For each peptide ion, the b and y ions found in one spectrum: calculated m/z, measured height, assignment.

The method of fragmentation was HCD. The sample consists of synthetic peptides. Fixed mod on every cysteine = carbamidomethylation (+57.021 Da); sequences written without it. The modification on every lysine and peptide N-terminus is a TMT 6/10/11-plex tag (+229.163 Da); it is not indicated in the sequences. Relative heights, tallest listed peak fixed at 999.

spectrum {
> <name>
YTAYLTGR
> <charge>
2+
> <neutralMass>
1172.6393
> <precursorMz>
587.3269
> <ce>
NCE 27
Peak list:
#1 175.119|509 "y1"
#2 232.140|100 "y2"
#3 333.188|80 "y3"
#4 393.234|440 "b1"
#5 446.272|70 "y4"
#6 494.281|150 "b2"
#7 565.318|999 "b3"
#8 609.336|80 "y5"
#9 680.373|100 "y6"
#10 728.382|290 "b4"
#11 781.420|210 "y7"
#12 841.466|230 "b5"
}

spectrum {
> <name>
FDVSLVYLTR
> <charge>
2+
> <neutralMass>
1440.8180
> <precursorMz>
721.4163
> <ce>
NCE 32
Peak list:
#1 175.119|549 "y1"
#2 276.167|50 "y2"
#3 377.239|240 "b1"
#4 389.251|60 "y3"
#5 492.266|999 "b2"
#6 552.314|80 "y4"
#7 591.334|190 "b3"
#8 651.382|90 "y5"
#9 678.366|210 "b4"
#10 764.466|90 "y6"
#11 791.450|509 "b5"
#12 851.499|310 "y7"
#13 890.518|779 "b6"
#14 950.567|809 "y8"
#15 1053.582|470 "b7"
#16 1065.594|440 "y9"
#17 1166.666|200 "b8"
#18 1267.714|170 "b9"
}

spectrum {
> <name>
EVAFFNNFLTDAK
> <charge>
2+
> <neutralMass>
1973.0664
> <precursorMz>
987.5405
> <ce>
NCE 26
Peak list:
#1 359.213|280 "b1"
#2 376.276|200 "y1"
#3 447.313|999 "y2"
#4 458.281|340 "b2"
#5 529.318|350 "b3"
#6 562.340|140 "y3"
#7 663.387|190 "y4"
#8 676.387|290 "b4"
#9 776.472|140 "y5"
#10 808.438|20 "y12^2"
#11 823.455|180 "b5"
#12 923.540|90 "y6"
#13 937.498|100 "b6"
#14 1037.583|80 "y7"
#15 1051.541|70 "b7"
#16 1151.626|130 "y8"
#17 1198.609|80 "b8"
#18 1298.694|130 "y9"
#19 1311.693|70 "b9"
#20 1412.741|30 "b10"
#21 1445.763|100 "y10"
#22 1516.800|100 "y11"
#23 1527.768|240 "b11"
#24 1598.805|40 "b12"
#25 1615.868|60 "y12"
}